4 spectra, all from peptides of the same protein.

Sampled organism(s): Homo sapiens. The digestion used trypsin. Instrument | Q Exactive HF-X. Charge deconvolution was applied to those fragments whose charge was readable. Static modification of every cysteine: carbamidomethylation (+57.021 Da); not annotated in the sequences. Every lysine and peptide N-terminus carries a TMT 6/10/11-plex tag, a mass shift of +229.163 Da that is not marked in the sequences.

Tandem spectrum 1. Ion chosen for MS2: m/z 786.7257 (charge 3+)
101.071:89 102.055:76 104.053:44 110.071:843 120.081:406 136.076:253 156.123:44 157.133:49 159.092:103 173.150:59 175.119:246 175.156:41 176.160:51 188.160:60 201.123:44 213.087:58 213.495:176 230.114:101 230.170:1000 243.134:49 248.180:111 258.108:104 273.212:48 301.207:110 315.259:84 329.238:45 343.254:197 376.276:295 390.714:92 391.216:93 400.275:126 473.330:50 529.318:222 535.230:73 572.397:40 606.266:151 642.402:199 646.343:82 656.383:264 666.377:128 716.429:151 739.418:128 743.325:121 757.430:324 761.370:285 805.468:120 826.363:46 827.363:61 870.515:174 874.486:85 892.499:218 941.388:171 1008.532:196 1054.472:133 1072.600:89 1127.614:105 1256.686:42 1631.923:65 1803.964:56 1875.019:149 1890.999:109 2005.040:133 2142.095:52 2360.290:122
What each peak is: {"101.071": "imm. Q", "102.055": "imm. E", "104.053": "imm. M", "110.071": "imm. H", "175.119": "y1", "230.170": "cleaved tag", "315.259": "a1", "343.254": "b1", "535.230": "y4", "606.266": "y5", "656.383": "b4", "739.418": "b5-H2O", "743.325": "y6", "757.430": "b5", "826.363": "y7-CH4SO", "870.515": "b6", "941.388": "y8-CH4SO", "1054.472": "y9-CH4SO", "1127.614": "b8"}
Match: LPTDTLQELLDM(ox)HAACER
Match probability: 99%

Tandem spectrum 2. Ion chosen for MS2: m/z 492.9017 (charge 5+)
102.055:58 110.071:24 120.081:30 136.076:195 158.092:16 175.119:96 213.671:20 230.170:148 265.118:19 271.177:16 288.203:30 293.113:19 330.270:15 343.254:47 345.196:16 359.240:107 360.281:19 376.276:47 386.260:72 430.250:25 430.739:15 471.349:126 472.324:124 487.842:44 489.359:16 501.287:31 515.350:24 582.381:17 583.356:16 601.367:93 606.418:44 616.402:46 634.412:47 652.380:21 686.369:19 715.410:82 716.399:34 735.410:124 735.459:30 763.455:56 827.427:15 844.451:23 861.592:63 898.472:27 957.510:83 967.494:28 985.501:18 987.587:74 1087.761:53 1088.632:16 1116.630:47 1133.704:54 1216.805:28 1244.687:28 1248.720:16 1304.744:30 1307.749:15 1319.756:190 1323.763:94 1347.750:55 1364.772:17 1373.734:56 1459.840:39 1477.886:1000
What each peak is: {"102.055": "imm. E", "230.170": "cleaved tag", "376.276": "y1", "430.250": "b2", "487.842": "y4²⁺", "501.287": "b3", "861.592": "y3", "987.587": "b5", "1087.761": "y5", "1088.632": "a6", "1116.630": "b6", "1216.805": "y6", "1244.687": "b7", "1373.734": "b8"}
Match: EAAEKEQELLKQK
Match probability: 99%

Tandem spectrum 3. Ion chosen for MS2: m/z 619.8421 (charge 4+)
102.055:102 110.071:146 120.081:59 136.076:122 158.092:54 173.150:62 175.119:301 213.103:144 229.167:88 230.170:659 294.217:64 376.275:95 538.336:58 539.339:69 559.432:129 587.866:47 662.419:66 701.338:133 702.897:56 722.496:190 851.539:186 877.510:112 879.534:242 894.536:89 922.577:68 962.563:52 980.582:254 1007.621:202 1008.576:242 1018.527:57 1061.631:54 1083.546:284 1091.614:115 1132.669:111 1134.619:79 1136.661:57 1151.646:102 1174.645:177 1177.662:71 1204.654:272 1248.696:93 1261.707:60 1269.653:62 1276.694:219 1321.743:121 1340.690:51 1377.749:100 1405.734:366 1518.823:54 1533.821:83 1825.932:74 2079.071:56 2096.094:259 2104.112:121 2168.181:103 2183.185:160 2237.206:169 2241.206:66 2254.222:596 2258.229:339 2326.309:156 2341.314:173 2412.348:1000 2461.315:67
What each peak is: {"102.055": "imm. E", "120.081": "imm. F", "136.076": "imm. Y", "158.092": "y1-NH3", "175.119": "y1", "230.170": "cleaved tag", "294.217": "b1²⁺", "559.432": "a1", "662.419": "y3-NH3", "722.496": "a2", "851.539": "a3", "877.510": "y5-NH3", "879.534": "b3", "894.536": "y5", "980.582": "a4", "1007.621": "y6", "1008.576": "b4", "1091.614": "b5-CH4SO", "1136.661": "y7", "1269.653": "b6", "1276.694": "b7-CH4SO", "1321.743": "y9", "1340.690": "b7", "1405.734": "b8-CH4SO", "1518.823": "b9-CH4SO", "1533.821": "y11-CH4SO", "1825.932": "y13-CH4SO"}
Match: KYEEM(ox)NAEISQFKR
Match probability: 99%

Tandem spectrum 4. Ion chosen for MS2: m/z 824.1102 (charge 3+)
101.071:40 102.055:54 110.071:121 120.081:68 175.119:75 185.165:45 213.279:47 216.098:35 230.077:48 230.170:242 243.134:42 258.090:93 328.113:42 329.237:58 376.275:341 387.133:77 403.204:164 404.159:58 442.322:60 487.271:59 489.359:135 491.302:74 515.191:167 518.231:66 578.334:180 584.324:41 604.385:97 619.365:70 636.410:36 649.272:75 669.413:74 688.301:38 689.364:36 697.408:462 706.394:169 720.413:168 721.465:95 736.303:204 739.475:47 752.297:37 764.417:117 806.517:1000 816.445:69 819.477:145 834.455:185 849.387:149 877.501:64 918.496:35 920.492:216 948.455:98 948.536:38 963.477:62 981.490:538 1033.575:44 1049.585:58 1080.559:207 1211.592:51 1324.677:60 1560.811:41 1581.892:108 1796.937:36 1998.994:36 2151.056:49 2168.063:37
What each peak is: {"101.071": "imm. Q", "102.055": "imm. E", "120.081": "imm. F", "230.170": "cleaved tag", "376.275": "y1", "491.302": "y2", "578.334": "y3", "619.365": "b3", "689.364": "y4-NH3", "706.394": "b4", "816.445": "b5-H2O", "819.477": "y5", "834.455": "b5", "963.477": "b6-H2O", "981.490": "b6", "1080.559": "b7"}
Match: FLESQM(ox)VIEESILQSDK
Match probability: 99%

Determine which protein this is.
Guanylate-binding protein 6 (GBP6, Q6ZN66).

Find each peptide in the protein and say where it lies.
LPTDTLQELLDMHAACER (344-361), FLESQMVIEESILQSDK (463-479), EAAEKEQELLKQK (496-508), KYEEMNAEISQFKR (567-580).

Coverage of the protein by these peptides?
Of the 633 residues in the protein, the peptides cover 62, or 10%.